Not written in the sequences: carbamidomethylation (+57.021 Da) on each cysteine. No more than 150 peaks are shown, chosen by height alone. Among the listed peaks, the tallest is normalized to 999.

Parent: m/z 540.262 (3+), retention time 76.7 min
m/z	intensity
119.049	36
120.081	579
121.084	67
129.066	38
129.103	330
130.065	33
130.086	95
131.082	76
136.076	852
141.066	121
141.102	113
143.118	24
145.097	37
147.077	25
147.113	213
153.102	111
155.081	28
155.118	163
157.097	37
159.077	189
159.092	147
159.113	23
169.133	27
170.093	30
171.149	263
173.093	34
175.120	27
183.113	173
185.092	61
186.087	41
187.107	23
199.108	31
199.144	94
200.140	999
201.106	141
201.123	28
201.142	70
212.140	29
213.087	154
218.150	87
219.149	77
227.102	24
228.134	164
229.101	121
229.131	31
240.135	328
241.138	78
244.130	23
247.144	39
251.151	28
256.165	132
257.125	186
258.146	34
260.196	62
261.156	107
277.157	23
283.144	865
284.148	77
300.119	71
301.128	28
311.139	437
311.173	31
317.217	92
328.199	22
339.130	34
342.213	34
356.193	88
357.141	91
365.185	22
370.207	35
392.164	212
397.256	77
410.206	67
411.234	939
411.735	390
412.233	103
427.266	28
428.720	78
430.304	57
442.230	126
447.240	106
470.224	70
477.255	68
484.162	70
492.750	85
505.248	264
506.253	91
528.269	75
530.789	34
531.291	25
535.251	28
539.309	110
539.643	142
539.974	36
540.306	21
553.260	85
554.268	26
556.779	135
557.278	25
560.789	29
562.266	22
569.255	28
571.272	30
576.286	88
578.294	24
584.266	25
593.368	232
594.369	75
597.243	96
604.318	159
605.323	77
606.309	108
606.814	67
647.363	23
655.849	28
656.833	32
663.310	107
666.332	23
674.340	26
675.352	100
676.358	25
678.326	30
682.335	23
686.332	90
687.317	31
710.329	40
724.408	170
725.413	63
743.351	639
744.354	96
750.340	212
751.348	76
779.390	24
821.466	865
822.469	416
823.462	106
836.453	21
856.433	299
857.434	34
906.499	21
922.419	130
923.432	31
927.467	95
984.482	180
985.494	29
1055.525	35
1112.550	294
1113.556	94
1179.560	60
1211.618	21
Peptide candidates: {"NIPDSGLTASSEWNK": "99%"}
PTMs: none
Cleavages seen: 10 of 14
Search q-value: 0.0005
Precursor neutral mass: 1617.764 Da
Residues the ladder does not order: N1-I2, P3-D4, S5-G6, T8-A9
Ion assignments:
  147.113 y1
  261.156 y2
  131.082 y2 2+
  447.240 y3
  576.286 y4
  663.310 y5
  750.340 y6
  922.419 y8
  1179.560 y11
  228.134 b2
  584.266 b6
  129.103 y1-H2O
  130.086 y1-NH3
  244.130 y2-NH3
  687.317 y13-H2O 2+
  200.140 a2
  159.092 immonium W
  201.142 a2 isotope
  751.348 y6 isotope

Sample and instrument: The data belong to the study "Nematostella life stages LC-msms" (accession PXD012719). Organism of origin: Nematostella vectensis. Peptides were produced with trypsin as the protease. The measurements used Q Exactive as the mass spectrometer and HCD for fragmentation.